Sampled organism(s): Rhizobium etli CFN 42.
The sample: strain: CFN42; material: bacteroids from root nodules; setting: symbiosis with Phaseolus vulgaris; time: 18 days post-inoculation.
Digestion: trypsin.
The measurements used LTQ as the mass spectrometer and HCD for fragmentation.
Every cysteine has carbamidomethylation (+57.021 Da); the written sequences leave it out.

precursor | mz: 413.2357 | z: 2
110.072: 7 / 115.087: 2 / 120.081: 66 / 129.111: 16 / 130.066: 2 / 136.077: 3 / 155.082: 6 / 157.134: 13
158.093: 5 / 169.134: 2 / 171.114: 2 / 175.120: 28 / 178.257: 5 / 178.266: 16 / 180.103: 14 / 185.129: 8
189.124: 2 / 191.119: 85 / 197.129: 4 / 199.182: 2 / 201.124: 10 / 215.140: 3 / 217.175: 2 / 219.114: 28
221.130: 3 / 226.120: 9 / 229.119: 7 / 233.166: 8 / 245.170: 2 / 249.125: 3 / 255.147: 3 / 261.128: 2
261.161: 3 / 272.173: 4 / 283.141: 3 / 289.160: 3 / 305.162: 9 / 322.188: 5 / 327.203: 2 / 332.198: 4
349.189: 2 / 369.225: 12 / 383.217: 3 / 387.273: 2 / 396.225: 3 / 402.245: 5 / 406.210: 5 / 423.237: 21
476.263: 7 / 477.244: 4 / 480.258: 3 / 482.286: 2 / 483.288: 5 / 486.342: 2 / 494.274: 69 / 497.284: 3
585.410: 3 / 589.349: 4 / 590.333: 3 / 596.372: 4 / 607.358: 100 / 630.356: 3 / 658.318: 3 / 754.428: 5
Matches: {"AFLATFR": "99%"}
Mods: none
Mass error: +2.9 ppm
Matched intensity: 72%
Bond coverage: 6 of 6
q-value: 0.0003
From protein: Hydrolase protein (RHE_CH01379, Q2KAF4)
Location: 292-298
Species: Rhizobium etli
Measured neutral mass: 824.457 Da
Annotation: 120.08 = Imm-F | 157.13 = internal-LA-CO | 158.09 = y(1)-NH3 | 175.12 = y(1) | 185.13 = internal-LA | 191.12 = a(2) | 219.11 = b(2) | 221.13 = internal-TF-CO | 233.17 = internal-FL-CO | 249.13 = internal-TF | 261.16 = internal-FL | 305.16 = y(2)-NH3 | 322.19 = y(2) | 332.20 = b(3) | 406.21 = y(3)-NH3 | 423.24 = y(3) | 476.26 = y(4)-H2O | 477.24 = y(4)-NH3 | 494.27 = y(4) | 589.35 = y(5)-H2O | 590.33 = y(5)-NH3 | 607.36 = y(5) | 754.43 = y(6)